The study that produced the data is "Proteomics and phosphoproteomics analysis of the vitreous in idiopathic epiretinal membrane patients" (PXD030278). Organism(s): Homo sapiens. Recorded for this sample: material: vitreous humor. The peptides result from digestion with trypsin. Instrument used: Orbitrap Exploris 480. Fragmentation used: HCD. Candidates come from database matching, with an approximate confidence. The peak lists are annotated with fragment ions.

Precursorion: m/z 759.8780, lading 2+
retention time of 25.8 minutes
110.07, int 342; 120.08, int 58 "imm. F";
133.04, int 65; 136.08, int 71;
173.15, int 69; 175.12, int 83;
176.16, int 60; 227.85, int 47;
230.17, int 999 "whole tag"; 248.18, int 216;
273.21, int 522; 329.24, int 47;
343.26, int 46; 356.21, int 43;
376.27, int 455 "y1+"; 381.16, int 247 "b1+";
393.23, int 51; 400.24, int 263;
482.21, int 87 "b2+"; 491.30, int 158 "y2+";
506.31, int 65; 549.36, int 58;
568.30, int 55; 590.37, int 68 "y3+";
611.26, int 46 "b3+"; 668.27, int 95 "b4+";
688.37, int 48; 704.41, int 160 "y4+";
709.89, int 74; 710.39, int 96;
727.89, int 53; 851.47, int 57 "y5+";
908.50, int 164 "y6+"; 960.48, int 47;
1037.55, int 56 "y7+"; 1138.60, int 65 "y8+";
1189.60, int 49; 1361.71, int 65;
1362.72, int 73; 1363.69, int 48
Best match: (+229.16)-C(+47.98)TEGFNVDK(+229.16), probability 90%
Modifications: a TMT 6/10/11-plex tag on the N-terminus, trioxidation on C1 and a TMT 6/10/11-plex tag on K9
Elemental formula: C58[13C]8H105N13[15N]2O23S
Calculated mass: 1517.7438 Da
From protein: Vitronectin (VTN, P04004)
Location: 28-36
Taxon: Homo sapiens
Neutral mass: 1517.741 Da